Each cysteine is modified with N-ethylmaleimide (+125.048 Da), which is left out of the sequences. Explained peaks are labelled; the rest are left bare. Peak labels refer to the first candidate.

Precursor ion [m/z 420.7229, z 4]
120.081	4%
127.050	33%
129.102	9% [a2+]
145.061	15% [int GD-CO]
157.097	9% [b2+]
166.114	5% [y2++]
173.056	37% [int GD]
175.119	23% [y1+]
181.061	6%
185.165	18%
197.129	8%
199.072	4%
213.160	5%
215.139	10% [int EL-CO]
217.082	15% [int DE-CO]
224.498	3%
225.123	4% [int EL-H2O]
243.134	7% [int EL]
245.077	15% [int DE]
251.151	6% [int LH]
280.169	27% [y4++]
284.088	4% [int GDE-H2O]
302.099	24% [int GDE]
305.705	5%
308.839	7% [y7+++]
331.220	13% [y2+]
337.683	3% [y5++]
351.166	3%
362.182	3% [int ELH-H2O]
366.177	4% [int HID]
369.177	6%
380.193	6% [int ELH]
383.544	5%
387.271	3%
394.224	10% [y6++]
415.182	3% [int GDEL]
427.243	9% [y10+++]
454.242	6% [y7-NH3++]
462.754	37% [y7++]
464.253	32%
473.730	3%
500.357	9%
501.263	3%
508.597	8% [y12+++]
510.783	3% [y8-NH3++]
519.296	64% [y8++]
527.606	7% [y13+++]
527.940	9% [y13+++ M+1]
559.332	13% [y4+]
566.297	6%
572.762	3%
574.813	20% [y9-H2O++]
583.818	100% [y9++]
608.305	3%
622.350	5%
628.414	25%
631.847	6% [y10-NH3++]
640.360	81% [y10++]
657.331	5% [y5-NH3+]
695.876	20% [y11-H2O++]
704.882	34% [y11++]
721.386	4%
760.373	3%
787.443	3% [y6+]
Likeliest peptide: VGDELELHIDVERR, very strong, 99%
Elemental formula: C71H118N22O25; Monoisotopic mass: 1678.8638 Da; Intensity explained: 77%; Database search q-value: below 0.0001; Precursor neutral mass: 1678.862 Da; Order taken from the database: V11-E12

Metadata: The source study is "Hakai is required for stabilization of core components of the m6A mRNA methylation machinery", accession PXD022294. The sample derives from Drosophila melanogaster. Experimental condition: strain: S2R+; material: cells; genotype: control knockdown (lacZ dsRNA). The peptides result from digestion with trypsin. The instrument was Q Exactive Plus, and the fragmentation method was HCD.